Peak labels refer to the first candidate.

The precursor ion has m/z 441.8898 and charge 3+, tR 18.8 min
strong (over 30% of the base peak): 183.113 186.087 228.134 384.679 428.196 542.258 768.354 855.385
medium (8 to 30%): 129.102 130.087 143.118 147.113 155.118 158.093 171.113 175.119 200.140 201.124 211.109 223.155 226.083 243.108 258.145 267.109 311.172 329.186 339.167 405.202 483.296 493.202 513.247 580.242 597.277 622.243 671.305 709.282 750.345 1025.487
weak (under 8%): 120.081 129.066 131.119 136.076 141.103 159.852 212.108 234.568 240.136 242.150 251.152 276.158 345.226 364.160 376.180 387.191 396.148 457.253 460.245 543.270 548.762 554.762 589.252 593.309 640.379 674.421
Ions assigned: 147.113 y1 +K | 276.158 y2 +E | 405.202 y3 +E | 542.258 y4 +H | 671.305 y5 +E | 768.354 y6 +P | 384.679 y6^2 | 855.385 y7 +S | 428.196 y7^2 | 1025.487 y9 +GL | 513.247 y9^2 | 548.762 y10^2 +A | 228.134 b2 +LN | 129.102 y1-H2O | 130.087 y1-NH3 | 258.145 y2-H2O | 387.191 y3-H2O | 750.345 y6-H2O | 597.277 y11-NH3^2 | 211.109 b2-NH3 | 339.167 b4-NH3 | 200.140 a2 | 129.066 int. AG | 143.118 int. GL-CO | 158.093 int. NA-CO | 171.113 int. GL | 183.113 int. LS-H2O | 186.087 int. NA | 201.124 int. LS | 242.150 int. AGL | 243.108 int. NAG | 267.109 int. EH | 364.160 int. PEH | 396.148 int. EHE | 493.202 int. PEHE | 622.243 int. PEHEE
Sequences that fit:
* LNAGLSPEHEEK: 0.99
PTMs: none
Bonds covered: 9 of 11
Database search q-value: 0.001
Termini: one end was not made by the enzyme
Stretches of unproven order: L1-N2, G4-L5

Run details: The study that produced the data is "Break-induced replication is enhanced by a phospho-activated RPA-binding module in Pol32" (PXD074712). The study's record names Escherichia coli and Saccharomyces cerevisiae. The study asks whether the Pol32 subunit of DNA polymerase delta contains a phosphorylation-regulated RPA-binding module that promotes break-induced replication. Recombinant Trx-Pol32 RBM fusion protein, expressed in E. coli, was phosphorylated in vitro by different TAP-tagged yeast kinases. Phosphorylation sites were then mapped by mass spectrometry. Sample details: material: recombinant Trx-Pol32 RBM (aa 248-264) fusion protein expressed in E. coli; treatment: in vitro kinase reaction with TAP-tagged Cdc5. Digestion of the proteins employed trypsin. Fragment spectra were generated by HCD and measured on Orbitrap Exploris 480.